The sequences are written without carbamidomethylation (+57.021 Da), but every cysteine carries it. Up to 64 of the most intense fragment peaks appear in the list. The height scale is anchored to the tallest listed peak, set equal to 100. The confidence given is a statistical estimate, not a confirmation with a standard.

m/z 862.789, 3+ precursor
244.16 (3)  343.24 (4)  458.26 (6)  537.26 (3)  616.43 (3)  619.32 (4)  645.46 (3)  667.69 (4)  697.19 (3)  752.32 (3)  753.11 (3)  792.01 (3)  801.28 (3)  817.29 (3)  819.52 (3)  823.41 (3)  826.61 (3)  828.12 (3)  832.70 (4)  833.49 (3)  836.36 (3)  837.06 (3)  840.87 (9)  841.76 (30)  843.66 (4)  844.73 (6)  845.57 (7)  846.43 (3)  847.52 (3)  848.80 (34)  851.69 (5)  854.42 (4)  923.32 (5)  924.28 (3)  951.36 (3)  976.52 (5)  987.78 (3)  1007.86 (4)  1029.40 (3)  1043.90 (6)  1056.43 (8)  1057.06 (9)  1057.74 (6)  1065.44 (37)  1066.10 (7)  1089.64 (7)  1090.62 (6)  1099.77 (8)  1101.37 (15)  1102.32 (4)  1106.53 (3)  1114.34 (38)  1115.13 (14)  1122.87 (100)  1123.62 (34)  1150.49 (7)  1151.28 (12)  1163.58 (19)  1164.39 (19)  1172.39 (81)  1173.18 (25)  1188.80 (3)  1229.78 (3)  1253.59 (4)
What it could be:
- [Carbamyl]-VLLEQDRNLERLQSYIDDVPK - speculative, 30%
- another sequence or form - fair, 70%
Precursor neutral mass: 2585.345 Da
Labelled peaks:
1122.87,b18^2+
1172.39,b19^2+
1065.44,b17^2+
1163.58,b19-NH3^2+ or b19-H2O^2+
1101.37,y18-NH3^2+
845.57,y14^2+
458.26,y4
343.24,y3
1253.59,b10
244.16,y2

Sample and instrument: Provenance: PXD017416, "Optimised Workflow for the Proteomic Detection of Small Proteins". Origin (species): Bacillus subtilis subsp. subtilis str. 168. Sample details: strain: 168 trp+; material: cells; extract: Lys-C digest; method: LTQ Orbitrap Elite, CID. Fragmentation | CID. Fragment masses are of low resolution, good to about 0.5 m/z.